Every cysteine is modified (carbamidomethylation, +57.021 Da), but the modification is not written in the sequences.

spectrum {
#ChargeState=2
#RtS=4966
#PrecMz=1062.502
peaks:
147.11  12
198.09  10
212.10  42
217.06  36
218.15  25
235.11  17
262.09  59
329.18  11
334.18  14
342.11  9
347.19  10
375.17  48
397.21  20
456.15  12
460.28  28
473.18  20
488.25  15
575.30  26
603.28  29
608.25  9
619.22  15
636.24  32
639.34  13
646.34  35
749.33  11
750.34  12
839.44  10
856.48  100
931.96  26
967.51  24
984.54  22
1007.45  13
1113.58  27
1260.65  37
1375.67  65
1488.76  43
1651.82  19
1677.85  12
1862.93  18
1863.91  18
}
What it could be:
- M[+15.9949]NPNYLDFEQPIADLEAK	0.99
Theoretical neutral mass: 2122.9881 Da
Backbone bonds with an ion: 14 of 17
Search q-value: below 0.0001
Observed mass: 2122.989 Da
Order taken from the database: M1-N2, P3-N4, P11-I12
Assigned peaks: [(856.48, "y8"), (1375.67, "y12"), (262.09, "b2"), (375.17, "internal-PNY"), (1488.76, "y13"), (212.10, "internal-NP"), (1260.65, "y11"), (646.34, "y6"), (636.24, "b5"), (603.28, "internal-PNYLD"), (460.28, "y4"), (1113.58, "y10"), (931.96, "y16^2+"), (575.30, "y5"), (218.15, "y2"), (967.51, "y9-NH3"), (984.54, "y9"), (473.18, "b4"), (397.21, "internal-PIAD"), (1651.82, "y14"), (1862.93, "y16"), (488.25, "internal-PNYL"), (619.22, "b5-NH3"), (639.34, "internal-PIADLE"), (456.15, "b4-NH3"), (147.11, "y1"), (750.34, "internal-PNYLDF"), (329.18, "y3-H2O"), (749.33, "b6"), (198.09, "b2-CH4SO"), (347.19, "y3"), (342.11, "b3-NH3"), (608.25, "a5")]

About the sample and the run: Proteolysis was carried out with trypsin. Which instrument and fragmentation? Q Exactive HF-X and HCD.